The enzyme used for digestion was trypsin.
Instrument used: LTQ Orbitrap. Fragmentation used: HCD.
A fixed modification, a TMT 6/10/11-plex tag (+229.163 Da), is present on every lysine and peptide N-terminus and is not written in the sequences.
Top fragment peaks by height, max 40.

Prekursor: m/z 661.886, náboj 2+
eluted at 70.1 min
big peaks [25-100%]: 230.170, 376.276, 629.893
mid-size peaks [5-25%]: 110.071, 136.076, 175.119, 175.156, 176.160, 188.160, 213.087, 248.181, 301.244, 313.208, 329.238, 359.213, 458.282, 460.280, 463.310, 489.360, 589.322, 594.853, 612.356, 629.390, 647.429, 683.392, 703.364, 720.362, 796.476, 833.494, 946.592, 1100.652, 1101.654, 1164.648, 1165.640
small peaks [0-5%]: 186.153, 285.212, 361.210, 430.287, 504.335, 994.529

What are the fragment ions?
intact tag 230.170
y(1)+ 376.276
b(2)+ 460.280
b(1)+ 329.238
a(1)+ 301.244
b(4)+ 720.362
y(2)+ 504.335
y(6)+ 994.529

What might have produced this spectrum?
VMMEVQK
Estimated probability: 0.98
Alternatives: -